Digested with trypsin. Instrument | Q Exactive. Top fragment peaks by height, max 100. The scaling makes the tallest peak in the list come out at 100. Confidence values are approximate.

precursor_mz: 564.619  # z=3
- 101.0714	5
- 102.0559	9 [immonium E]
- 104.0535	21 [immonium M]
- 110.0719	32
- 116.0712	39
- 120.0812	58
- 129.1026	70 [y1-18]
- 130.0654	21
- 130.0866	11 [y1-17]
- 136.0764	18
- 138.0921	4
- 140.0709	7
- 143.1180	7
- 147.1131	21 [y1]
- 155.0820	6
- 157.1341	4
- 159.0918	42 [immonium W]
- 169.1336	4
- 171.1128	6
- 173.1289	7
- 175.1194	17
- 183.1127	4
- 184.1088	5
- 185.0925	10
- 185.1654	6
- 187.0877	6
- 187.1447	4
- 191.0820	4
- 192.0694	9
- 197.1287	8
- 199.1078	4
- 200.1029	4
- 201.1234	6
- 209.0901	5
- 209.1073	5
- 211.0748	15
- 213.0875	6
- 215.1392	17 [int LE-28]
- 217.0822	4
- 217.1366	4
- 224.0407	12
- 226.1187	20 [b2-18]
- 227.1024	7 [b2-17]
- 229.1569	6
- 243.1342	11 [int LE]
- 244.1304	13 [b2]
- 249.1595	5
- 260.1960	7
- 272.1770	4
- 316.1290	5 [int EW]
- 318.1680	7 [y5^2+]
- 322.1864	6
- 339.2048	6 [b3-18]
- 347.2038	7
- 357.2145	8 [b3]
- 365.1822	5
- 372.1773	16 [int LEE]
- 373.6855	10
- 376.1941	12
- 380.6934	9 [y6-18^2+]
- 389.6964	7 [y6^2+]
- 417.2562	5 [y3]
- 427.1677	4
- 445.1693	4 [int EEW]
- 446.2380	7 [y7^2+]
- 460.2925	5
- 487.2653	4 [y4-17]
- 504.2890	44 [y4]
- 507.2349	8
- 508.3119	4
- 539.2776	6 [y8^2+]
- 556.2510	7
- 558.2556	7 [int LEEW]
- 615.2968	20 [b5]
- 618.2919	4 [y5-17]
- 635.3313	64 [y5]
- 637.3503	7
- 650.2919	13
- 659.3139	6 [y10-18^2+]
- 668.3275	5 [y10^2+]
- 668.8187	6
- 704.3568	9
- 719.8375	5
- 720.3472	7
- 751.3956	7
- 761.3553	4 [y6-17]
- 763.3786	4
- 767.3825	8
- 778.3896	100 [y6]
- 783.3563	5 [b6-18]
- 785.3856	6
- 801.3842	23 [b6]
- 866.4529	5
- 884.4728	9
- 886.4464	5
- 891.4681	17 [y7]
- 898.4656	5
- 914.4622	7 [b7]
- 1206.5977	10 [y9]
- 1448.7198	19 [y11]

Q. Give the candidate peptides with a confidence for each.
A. DKLEEWIE[Methyl]MSNRK
Assignment confidence: 0.90
Lower-ranked matches: n/a

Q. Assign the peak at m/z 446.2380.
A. Peak m/z 446.2380 -> y7^2+: the last 7 residues (IEMSNRK), charge 2+.

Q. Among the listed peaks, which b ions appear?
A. b2, b3, b5, b6 and b7.